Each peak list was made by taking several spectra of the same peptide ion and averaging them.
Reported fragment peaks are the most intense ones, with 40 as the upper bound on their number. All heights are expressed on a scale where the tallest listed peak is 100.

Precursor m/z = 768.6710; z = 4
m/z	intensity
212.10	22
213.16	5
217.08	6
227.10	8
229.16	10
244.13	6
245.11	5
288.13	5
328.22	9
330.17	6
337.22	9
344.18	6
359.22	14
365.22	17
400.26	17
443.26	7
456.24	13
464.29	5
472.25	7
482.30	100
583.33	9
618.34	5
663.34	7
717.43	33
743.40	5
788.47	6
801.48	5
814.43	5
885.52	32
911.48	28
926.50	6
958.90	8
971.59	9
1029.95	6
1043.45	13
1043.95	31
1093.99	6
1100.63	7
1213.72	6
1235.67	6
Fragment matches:
400.26  y4
743.40  y7
814.43  y8
911.48  y9
456.24  y9^2
1235.67  y12
618.34  y12^2
663.34  b12^2
482.30  y5-NH3
328.22  int(LTI)
Possible identities:
1. AELDALQAEIRDIALTIPNLPADEVPVGK (60%)

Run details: The analysed material came from Escherichia coli. Fragmentation | HCD.